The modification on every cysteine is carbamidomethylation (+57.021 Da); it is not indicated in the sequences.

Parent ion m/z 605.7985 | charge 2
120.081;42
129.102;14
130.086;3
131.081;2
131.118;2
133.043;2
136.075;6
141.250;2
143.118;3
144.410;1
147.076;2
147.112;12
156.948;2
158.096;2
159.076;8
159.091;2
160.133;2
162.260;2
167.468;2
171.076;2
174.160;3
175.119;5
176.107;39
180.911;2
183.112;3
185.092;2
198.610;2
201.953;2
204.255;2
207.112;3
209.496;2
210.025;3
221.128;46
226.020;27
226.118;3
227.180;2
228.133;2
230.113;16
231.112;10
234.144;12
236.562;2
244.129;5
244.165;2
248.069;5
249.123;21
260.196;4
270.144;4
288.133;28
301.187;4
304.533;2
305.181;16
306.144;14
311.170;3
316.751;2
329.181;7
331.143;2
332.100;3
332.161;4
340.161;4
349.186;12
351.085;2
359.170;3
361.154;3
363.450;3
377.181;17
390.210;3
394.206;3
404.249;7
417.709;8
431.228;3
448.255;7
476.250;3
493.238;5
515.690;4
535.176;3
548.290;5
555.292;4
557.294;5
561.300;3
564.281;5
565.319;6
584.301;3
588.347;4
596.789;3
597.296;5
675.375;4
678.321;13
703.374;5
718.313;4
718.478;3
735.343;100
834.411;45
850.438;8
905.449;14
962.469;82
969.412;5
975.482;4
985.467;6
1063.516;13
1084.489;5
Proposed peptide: FTGAVGNCVASK
Confidence in the match: very high, 99%
Lower-ranked matches: none close
Formula: C51H83N15O17S
Calculated monoisotopic mass: 1209.5812 Da
Explained intensity: 69%
Bonds covered: 11 of 11
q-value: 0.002
Source protein: Secreted hemophore CSA2 (CSA2, Q5A0X8)
Measured neutral mass: 1209.582 Da
Cleavage: one end was not made by the enzyme
Peak labels: [(147.112, "y1"), (234.144, "y2"), (305.181, "y3"), (404.249, "y4"), (564.281, "y5"), (678.321, "y6"), (735.343, "y7"), (834.411, "y8"), (417.709, "y8++"), (905.449, "y9"), (962.469, "y10"), (1063.516, "y11"), (249.123, "b2"), (306.144, "b3"), (377.181, "b4"), (476.250, "b5"), (129.102, "y1-H2O"), (130.086, "y1-NH3"), (718.313, "y7-NH3"), (231.112, "b2-H2O"), (288.133, "b3-H2O"), (359.170, "b4-H2O"), (221.128, "a2"), (349.186, "a4"), (448.255, "a5"), (596.789, "parent-H2O++"), (131.081, "internal TG-CO"), (159.076, "internal TG"), (228.133, "internal GAV"), (230.113, "internal TGA"), (329.181, "internal TGAV"), (331.143, "internal CVA"), (332.100, "internal GNC"), (120.081, "immonium F"), (133.043, "immonium C(cam)")]

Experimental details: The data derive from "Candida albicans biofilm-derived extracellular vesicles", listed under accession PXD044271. This one is from Candida albicans. Proteomic identification of proteins carried by extracellular vesicles isolated from 48-h biofilms of Candida albicans, used to study the vesicles' roles in caspofungin tolerance, biofilm detachment and proteolytic activity. The deposited run covers vesicles from strain SC5314. The sample: strain: SC5314; material: biofilm-derived extracellular vesicles; medium: RPMI 1640 with HEPES; time: 48 h biofilm growth. Cleaved with trypsin. Source instrument: Q Exactive HF.